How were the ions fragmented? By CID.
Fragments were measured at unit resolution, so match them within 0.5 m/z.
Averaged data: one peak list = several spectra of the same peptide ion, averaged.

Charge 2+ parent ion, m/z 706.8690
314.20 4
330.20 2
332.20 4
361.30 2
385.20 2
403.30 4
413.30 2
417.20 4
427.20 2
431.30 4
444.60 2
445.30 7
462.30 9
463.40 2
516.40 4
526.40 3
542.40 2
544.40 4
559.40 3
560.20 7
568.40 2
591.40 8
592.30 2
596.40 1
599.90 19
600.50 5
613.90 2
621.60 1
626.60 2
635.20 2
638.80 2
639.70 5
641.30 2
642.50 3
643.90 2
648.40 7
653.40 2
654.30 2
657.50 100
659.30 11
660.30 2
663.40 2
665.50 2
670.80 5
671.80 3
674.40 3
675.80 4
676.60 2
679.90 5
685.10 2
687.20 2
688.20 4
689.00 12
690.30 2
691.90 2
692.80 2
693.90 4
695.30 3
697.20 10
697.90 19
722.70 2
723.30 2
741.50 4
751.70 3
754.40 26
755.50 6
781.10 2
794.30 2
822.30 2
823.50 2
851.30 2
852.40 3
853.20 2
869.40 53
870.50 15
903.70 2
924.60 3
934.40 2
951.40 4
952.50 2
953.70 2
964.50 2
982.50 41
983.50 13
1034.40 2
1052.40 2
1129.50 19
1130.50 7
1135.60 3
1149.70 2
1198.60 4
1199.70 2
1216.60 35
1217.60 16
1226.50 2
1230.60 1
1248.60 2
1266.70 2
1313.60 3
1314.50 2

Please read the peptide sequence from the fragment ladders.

A neutral mass of 1411.723 Da follows from the precursor at m/z 706.8690 with charge 2+.

Beginning at water plus a proton (19.018), read the y ions from the C-terminus:
y? 361.30: +342.28 = perhaps R + W (order unknown)
y? 462.30: +101.00 = T
y? 591.40: +129.10 = E
y? 754.40: +163.00 = Y
y? 869.40: +115.00 = D
y? 982.50: +113.10 = L/I
y? 1129.50: +147.00 = F
y? 1216.60: +87.10 = S
y? 1313.60: +97.00 = P
Gap from the last y ion to MH+: 99.13 = V

With a proton (1.007) as the starting point, the b ladder from the N-terminus reads:
b? 431.30: +430.29 = a stretch that the mass alone does not identify
b? 544.40: +113.10 = L/I
b? 659.30: +114.90 = D
b? 951.40: +292.10 = perhaps E + Y (order unknown)

Together the steps give VPSFLDYET[gap 342.28], with each open stretch written as its mass. Leu and Ile weigh the same, so both are written L.

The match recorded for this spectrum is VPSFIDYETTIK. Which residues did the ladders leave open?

TIK accounts for the 342.28 gap (calc. 342.227).
Calculated mass 1411.723 Da; observed 1411.723 Da.

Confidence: 0.99
Fragment annotation: y11++ 657.50, y7 869.40, y8 982.50, y10 1216.60, y6 754.40, precursor-H2O++ 697.90, y9 1129.50, y10-H2O++ 599.90, y10 iso1 1217.60, y7 iso1 870.50, y8 iso1 983.50, b6 659.30, y4 462.30, y5 591.40, y9 iso1 1130.50, y4-NH3 445.30, y6 iso1 755.50, b5 544.40, a4 403.30, b8 951.40, y10-H2O 1198.60, b4 431.30, a5 516.40, y11 1313.60, y7-NH3 852.40, b5-H2O 526.40, b10-H2O 1135.60, b6 iso1 660.30, y3 361.30, y5 iso1 592.30, b8 iso1 952.50, y11 iso1 1314.50, y10-H2O iso1 1199.70, y4 iso1 463.40